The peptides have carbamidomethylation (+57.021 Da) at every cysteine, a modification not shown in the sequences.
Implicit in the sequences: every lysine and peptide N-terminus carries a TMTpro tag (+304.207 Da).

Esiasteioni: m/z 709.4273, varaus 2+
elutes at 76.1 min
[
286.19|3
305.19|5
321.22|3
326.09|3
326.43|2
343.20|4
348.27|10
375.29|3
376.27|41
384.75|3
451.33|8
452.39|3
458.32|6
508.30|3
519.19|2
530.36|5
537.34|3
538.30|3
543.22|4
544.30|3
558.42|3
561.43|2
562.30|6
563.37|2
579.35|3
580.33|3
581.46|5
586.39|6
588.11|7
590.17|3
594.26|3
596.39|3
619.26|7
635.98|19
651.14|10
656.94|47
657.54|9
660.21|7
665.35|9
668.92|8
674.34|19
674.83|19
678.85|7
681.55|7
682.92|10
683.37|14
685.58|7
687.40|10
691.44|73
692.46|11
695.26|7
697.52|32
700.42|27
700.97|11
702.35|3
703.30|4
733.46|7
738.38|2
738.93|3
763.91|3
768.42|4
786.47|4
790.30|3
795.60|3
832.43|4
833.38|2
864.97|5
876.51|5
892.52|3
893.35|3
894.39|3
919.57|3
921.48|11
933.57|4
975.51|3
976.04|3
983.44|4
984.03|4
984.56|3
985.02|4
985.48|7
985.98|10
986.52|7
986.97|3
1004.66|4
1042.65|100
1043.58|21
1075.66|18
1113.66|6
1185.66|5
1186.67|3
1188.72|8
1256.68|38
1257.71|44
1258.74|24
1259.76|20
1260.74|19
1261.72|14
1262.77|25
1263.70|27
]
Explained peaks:
y3+ 343.20
y7+ 733.46
y8+ 832.43
y10+ 1042.65
b1+ 376.27
b3+ 586.39
b4+ 685.58
b5+ 786.47
b6+ 933.57
b7+ 1004.66
b8+ 1075.66
b5-H2O+ 768.42
a1+ 348.27
a3+ 558.42
a4+ 657.54
p-H2O++ 700.42
y8+ isotope 833.38
y10+ isotope 1043.58
Best hit: APLVTFAAPAR
Estimated confidence: almost certain, 99%
Also possible: none in contention
Modifications: only the fixed ones
Matched intensity: 27%
Cleavages seen: 7 of 10
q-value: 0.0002
Source protein: Htaa domain-containing protein (KY5_2269c, A0A291Q726)
Location: 350-360
Species: Streptomyces formicae
Measured neutral mass: 1416.840 Da
Residues whose order the peaks leave open: P2-L3, P9-R11

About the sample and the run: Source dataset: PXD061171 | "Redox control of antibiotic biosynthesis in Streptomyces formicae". Sample organism: Streptomyces formicae. Sample conditions: material: whole-cell biomass; medium: SFM agar; time: 5 days growth. The peptides result from digestion with trypsin. The instrument was Orbitrap Eclipse, and the fragmentation method was CID. Expect fragment mass errors of up to 0.5 m/z.